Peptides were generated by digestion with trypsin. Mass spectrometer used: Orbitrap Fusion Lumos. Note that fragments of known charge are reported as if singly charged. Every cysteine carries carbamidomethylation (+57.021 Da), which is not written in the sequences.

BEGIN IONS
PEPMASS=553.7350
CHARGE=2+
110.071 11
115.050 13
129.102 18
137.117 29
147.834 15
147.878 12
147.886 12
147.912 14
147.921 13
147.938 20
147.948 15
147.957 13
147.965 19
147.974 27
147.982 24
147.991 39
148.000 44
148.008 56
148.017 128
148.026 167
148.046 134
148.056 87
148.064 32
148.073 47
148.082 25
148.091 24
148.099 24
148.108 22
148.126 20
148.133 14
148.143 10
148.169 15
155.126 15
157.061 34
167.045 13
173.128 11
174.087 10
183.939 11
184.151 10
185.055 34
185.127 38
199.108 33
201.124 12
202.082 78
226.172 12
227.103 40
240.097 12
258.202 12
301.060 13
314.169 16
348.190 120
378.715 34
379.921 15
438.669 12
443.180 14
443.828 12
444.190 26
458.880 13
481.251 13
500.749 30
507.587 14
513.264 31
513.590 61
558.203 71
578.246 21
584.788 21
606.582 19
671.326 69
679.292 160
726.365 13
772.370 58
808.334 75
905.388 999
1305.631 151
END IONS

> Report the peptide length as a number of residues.
9 residues long.

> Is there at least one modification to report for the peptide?
Yep: a heavy SILAC label on R9.

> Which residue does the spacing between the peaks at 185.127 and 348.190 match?
The separation is 163.063, consistent with tyrosine (Y) at residue mass 163.063.

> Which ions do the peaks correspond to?
y1 (185.127), y2 (348.190), y4 (578.246), y5 (679.292), y6 (808.334), y7 (905.388), b2 (202.082), y7-H2O(2+) (444.190), b2-NH3 (185.055), a2 (174.087), internal PE-CO (199.108), internal PE (227.103), internal PETD (443.180), internal PETDD (558.203)

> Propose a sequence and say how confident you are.
SNPETDDYR(+10)
How sure: 0.99
Other candidates: n/a

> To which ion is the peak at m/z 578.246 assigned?
The identity of the m/z 578.246 peak is y4: the last 4 residues (DDYR), charge 1+.

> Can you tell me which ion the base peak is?
m/z 905.388 is assigned as y7, that is, the last 7 residues (PETDDYR), charge 1+.